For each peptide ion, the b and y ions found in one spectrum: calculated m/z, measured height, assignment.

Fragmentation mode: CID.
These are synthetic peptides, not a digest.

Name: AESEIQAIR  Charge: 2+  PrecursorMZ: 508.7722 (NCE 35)
175.119 / 12 "y1+"
201.087 / 24 "b2+"
244.153 / 2 "y4++"
288.119 / 19 "b3+"
288.203 / 19 "y2+"
359.240 / 29 "y3+"
365.216 / 1 "y6++"
408.732 / 17 "y7++"
417.162 / 34 "b4+"
473.254 / 16 "y8++"
487.299 / 70 "y4+"
530.246 / 13 "b5+"
600.383 / 100 "y5+"
658.304 / 10 "b6+"
729.341 / 22 "b7+"
729.425 / 22 "y6+"
816.457 / 75 "y7+"
842.425 / 19 "b8+"
945.500 / 1 "y8+"

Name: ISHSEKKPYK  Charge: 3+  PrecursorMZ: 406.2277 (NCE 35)
147.113 / 9 "y1+"
169.595 / 1 "b3++"
201.123 / 13 "b2+"
204.118 / 2 "y3++"
213.111 / 1 "b4++"
268.166 / 6 "y4++"
310.176 / 12 "y2+"
332.213 / 31 "y5++"
338.182 / 6 "b3+"
341.680 / 9 "b6++"
396.734 / 96 "y6++"
405.727 / 5 "b7++"
407.229 / 1 "y3+"
425.214 / 7 "b4+"
440.250 / 14 "y7++"
454.253 / 6 "b8++"
508.780 / 52 "y8++"
535.324 / 17 "y4+"
535.785 / 19 "b9++"
552.296 / 100 "y9++"
554.257 / 16 "b5+"
663.419 / 1 "y5+"
682.352 / 4 "b6+"
792.461 / 1 "y6+"
810.447 / 1 "b7+"
879.493 / 2 "y7+"

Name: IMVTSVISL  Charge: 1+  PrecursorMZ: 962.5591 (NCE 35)
332.218 / 5 "y3+"
344.200 / 1 "b3+"
431.286 / 2 "y4+"
445.248 / 4 "b4+"
518.318 / 13 "y5+"
532.280 / 15 "b5+"
619.366 / 9 "y6+"
631.348 / 93 "b6+"
718.435 / 19 "y7+"
744.432 / 100 "b7+"
831.464 / 83 "b8+"
849.475 / 7 "y8+"

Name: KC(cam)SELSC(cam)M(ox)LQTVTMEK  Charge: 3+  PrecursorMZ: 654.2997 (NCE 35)
253.107 / 1 "b4++"
276.155 / 9 "y2+"
289.133 / 2 "b2+"
304.160 / 6 "y5++"
353.165 / 5 "b6++"
376.165 / 8 "b3+"
407.196 / 27 "y3+"
418.713 / 5 "y7++"
433.181 / 5 "b7++"
475.255 / 15 "y8++"
505.208 / 19 "b4+"
506.698 / 42 "b8++"
508.244 / 94 "y4+"
548.772 / 22 "y9++"
563.240 / 56 "b9++"
607.312 / 37 "y5+"
618.292 / 72 "b5+"
627.270 / 100 "b10++"
628.788 / 54 "y10++"
672.304 / 26 "y11++"
677.794 / 34 "b11++"
705.324 / 35 "b6+"
708.360 / 80 "y6+"
727.328 / 53 "b12++"
777.852 / 30 "b13++"
793.367 / 12 "y13++"
836.418 / 69 "y7+"
843.372 / 20 "b14++"
865.354 / 18 "b7+"
907.893 / 81 "b15++"
916.898 / 12 "y15++"
949.502 / 29 "y8+"
1012.390 / 17 "b8+"
1096.538 / 9 "y9+"
1125.474 / 14 "b9+"
1253.532 / 1 "b10+"
1343.600 / 1 "y11+"

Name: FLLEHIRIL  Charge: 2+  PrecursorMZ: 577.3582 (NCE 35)
245.186 / 15 "y2+"
261.160 / 3 "b2+"
326.219 / 2 "y5++"
374.244 / 6 "b3+"
377.218 / 1 "b6++"
401.287 / 4 "y3+"
447.282 / 9 "y7++"
455.269 / 25 "b7++"
503.286 / 19 "b4+"
503.824 / 5 "y8++"
511.811 / 100 "b8++"
514.371 / 3 "y4+"
640.345 / 1 "b5+"
651.430 / 7 "y5+"
753.429 / 2 "b6+"
780.473 / 11 "y6+"
893.557 / 8 "y7+"
909.531 / 27 "b7+"
1006.641 / 1 "y8+"
1022.615 / 14 "b8+"

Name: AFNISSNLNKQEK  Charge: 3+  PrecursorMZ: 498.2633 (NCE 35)
147.113 / 1 "y1+"
219.113 / 9 "b2+"
276.155 / 1 "y2+"
323.680 / 1 "y5++"
333.156 / 4 "b3+"
380.222 / 1 "y6++"
404.214 / 1 "y3+"
437.243 / 1 "y7++"
446.240 / 4 "b4+"
480.759 / 4 "y8++"
524.275 / 15 "y9++"
532.309 / 1 "y4+"
533.272 / 1 "b5+"
545.288 / 1 "b10++"
580.817 / 16 "y10++"
609.317 / 1 "b11++"
620.304 / 1 "b6+"
637.839 / 100 "y11++"
646.352 / 1 "y5+"
673.839 / 1 "b12++"
711.373 / 4 "y12++"
734.347 / 1 "b7+"
759.436 / 1 "y6+"
847.431 / 1 "b8+"
873.479 / 1 "y7+"
960.511 / 1 "y8+"
961.474 / 1 "b9+"
1047.543 / 1 "y9+"

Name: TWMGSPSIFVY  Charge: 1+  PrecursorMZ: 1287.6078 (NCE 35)
419.175 / 1 "b3+"
428.218 / 1 "y3+"
476.196 / 3 "b4+"
563.228 / 6 "b5+"
628.334 / 4 "y5+"
660.281 / 4 "b6+"
725.387 / 54 "y6+"
747.313 / 2 "b7+"
812.419 / 5 "y7+"
860.397 / 27 "b8+"
869.440 / 7 "y8+"
1000.481 / 20 "y9+"
1007.466 / 26 "b9+"
1106.534 / 100 "b10+"
1186.560 / 1 "y10+"

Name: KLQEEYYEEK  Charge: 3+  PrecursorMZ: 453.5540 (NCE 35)
147.113 / 4 "y1+"
203.103 / 2 "y3++"
242.186 / 12 "b2+"
250.147 / 3 "b4++"
276.155 / 8 "y2+"
284.634 / 32 "y4++"
314.669 / 27 "b5++"
366.166 / 35 "y5++"
370.245 / 15 "b3+"
396.200 / 22 "b6++"
405.198 / 34 "y3+"
430.687 / 7 "y6++"
477.732 / 11 "b7++"
495.209 / 9 "y7++"
499.287 / 19 "b4+"
542.253 / 9 "b8++"
559.238 / 14 "y8++"
568.261 / 100 "y4+"
606.775 / 5 "b9++"
615.780 / 5 "y9++"
628.330 / 68 "b5+"
731.325 / 49 "y5+"
791.393 / 23 "b6+"
860.367 / 2 "y6+"
954.457 / 1 "b7+"
989.410 / 1 "y7+"
1083.499 / 1 "b8+"

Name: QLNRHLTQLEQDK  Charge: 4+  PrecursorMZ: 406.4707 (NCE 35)
147.113 / 2 "y1+"
195.603 / 2 "y3++"
217.122 / 1 "b5+++"
242.150 / 2 "b2+"
256.651 / 1 "b4++"
260.124 / 3 "y4++"
262.140 / 4 "y2+"
288.500 / 2 "b7+++"
316.666 / 16 "y5++"
325.180 / 16 "b5++"
331.186 / 21 "b8+++"
356.193 / 1 "b3+"
368.881 / 7 "b9+++"
371.196 / 1 "y9+++"
380.695 / 2 "y6++"
381.722 / 2 "b6++"
390.198 / 66 "y3+"
411.895 / 9 "b10+++"
423.230 / 4 "y10+++"
431.219 / 1 "y7++"
432.246 / 5 "b7++"
454.581 / 2 "b11+++"
461.244 / 2 "y11+++"
487.761 / 37 "y8++"
492.923 / 2 "b12+++"
498.939 / 2 "y12+++"
512.294 / 1 "b4+"
519.241 / 45 "y4+"
552.817 / 100 "b9++"
556.291 / 1 "y9++"
617.339 / 8 "b10++"
632.325 / 12 "y5+"
634.341 / 1 "y10++"
649.353 / 1 "b5+"
681.368 / 1 "b11++"
691.363 / 1 "y11++"
760.384 / 1 "y6+"
762.437 / 1 "b6+"
861.431 / 1 "y7+"
863.485 / 1 "b7+"
974.515 / 1 "y8+"